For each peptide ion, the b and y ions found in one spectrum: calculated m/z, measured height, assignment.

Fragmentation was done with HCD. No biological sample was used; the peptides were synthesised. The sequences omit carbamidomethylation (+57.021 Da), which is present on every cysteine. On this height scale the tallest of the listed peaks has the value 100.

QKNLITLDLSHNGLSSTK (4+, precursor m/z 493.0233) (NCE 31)
147.113/16% y1+
242.648/2% b4++
248.160/11% y2+
257.161/3% b2+
299.190/3% b5++
335.193/10% y3+
371.204/7% b3+
422.225/46% y4+
465.736/33% y9++
484.288/32% b4+
522.278/32% y10++
579.791/100% y11++
592.330/20% y6+
597.372/4% b5+
636.333/47% y12++
686.857/87% y13++
698.420/4% b6+
706.373/31% y7+
743.399/3% y14++
843.432/20% y8+
930.464/31% y9+
1043.548/7% y10+
1158.575/15% y11+

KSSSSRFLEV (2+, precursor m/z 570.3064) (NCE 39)
118.086/5% y1+
216.134/4% b2+
247.129/1% y2+
317.169/2% b6++
390.198/2% b4+
390.704/2% b7++
447.246/2% b8++
477.230/1% b5+
511.767/4% b9++
633.331/3% b6+
663.382/2% y5+
750.414/6% y6+
780.400/2% b7+
837.446/12% y7+
893.484/3% b8+
924.479/51% y8+
1011.511/100% y9+
1022.527/5% b9+

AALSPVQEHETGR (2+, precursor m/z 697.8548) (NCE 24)
143.081/5% b2+
175.119/2% y1+
232.140/3% y2+
256.166/19% b3+
333.188/9% y3+
343.198/35% b4+
428.699/2% y7++
440.250/2% b5+
462.231/7% y4+
478.233/1% y8++
526.760/100% y9++
539.319/3% b6+
570.276/80% y10++
599.290/14% y5+
626.818/37% y11++
662.336/10% y12++
667.377/3% b7+
728.332/13% y6+
796.420/3% b8+
856.391/14% y7+
933.479/3% b9+
955.459/5% y8+
1052.512/88% y9+
1062.521/4% b10+
1139.544/26% y10+
1163.569/2% b11+
1220.591/1% b12+
1252.628/3% y11+

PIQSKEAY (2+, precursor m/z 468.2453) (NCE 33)
182.081/100% y1+
211.144/74% b2+
253.118/22% y2+
339.203/31% b3+
342.190/9% b6++
377.708/17% b7++
382.161/5% y3+
419.719/4% y7++
426.235/10% b4+
510.256/38% y4+
554.330/10% b5+
597.288/67% y5+
683.372/11% b6+
725.346/71% y6+
754.409/10% b7+
838.430/41% y7+

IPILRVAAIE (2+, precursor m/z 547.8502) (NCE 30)
148.060/62% y1+
211.144/28% b2+
261.145/29% y2+
324.228/5% b3+
332.182/5% y3+
382.263/5% b7++
417.782/35% b8++
474.324/5% b9++
491.308/100% y9++
593.413/4% b5+
658.388/10% y6+
692.482/2% b6+
763.519/10% b7+
771.472/37% y7+
834.556/89% b8+
884.556/49% y8+
947.640/22% b9+
981.609/56% y9+

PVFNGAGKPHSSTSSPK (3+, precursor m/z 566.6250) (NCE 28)
147.113/4% y1+
197.128/30% b2+
244.166/6% y2+
344.197/7% b3+
458.240/4% b4+
464.230/9% y9++
503.267/3% b10++
556.788/3% y11++
592.307/4% y12++
606.309/2% y6+
620.818/18% y13++
677.839/27% y14++
693.341/6% y7+
727.855/3% b15++
751.373/100% y15++
771.415/2% b8+
800.908/16% y16++
927.453/15% y9+